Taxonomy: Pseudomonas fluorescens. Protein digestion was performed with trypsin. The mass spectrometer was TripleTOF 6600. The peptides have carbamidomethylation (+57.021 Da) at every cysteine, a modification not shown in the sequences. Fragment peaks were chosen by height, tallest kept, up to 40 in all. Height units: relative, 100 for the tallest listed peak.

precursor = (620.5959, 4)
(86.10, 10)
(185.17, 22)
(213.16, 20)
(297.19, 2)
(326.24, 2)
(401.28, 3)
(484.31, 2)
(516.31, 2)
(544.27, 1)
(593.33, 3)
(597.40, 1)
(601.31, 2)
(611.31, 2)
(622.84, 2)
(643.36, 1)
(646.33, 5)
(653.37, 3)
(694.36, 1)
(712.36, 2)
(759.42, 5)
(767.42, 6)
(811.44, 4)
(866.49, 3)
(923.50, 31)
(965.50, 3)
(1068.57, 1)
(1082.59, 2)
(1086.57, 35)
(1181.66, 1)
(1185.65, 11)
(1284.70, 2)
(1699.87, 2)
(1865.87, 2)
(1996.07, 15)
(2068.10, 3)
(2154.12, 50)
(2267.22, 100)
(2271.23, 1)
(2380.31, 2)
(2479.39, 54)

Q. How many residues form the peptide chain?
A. It contains 24 residues.

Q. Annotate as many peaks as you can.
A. 401.28: y3 +ILR, 516.31: y4 +D, 653.37: y5 +H, 767.42: y6 +N, 866.49: y7 +V, 923.50: y8 +G, 1086.57: y9 +Y, 1185.65: y10 +V, 593.33: y10++, 1284.70: y11 +V, 1699.87: y16, 1996.07: y19 +PAK, 2154.12: y21 +SA, 2267.22: y22 +I, 2380.31: y23 +I, 213.16: b2 +VI, 326.24: b3 +I, 484.31: b5 +SA, 1068.57: y9-H2O, 1181.66: y23-H2O++, 185.17: a2, 297.19: int. PAK, 86.10: immonium L/I

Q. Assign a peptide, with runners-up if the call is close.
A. {"VIISAPAKGADATVVYGVNHDILR": "99%"}